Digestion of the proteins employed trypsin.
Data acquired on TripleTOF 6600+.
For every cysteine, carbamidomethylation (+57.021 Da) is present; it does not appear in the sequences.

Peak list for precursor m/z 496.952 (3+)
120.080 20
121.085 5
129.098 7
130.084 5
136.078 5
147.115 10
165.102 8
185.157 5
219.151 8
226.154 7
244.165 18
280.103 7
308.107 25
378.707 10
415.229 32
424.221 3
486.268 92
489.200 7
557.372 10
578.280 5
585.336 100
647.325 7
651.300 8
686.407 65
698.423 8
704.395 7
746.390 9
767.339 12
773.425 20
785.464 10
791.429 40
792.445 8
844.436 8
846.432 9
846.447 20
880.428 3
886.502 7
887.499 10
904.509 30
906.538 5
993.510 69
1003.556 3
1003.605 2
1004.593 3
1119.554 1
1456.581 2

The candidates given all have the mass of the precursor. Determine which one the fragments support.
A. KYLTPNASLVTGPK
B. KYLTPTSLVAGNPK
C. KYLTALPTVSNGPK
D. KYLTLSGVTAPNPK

The answer is B. The number of matched b and y ions is 3 for A, 11 for B, 3 for C and 2 for D.

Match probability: 0.99
Assigned peaks: 585.336: y6 | 486.268: y5 | 791.429: b7 | 415.229: y4 | 904.509: b8 | 773.425: b7-H2O | 244.165: y2 | 785.464: y8 | 147.115: y1 | 887.499: b8-NH3 | 698.423: y7 | 704.395: b6 | 226.154: y2-H2O | 886.502: y9 | 130.084: y1-NH3 | 136.078: imm Y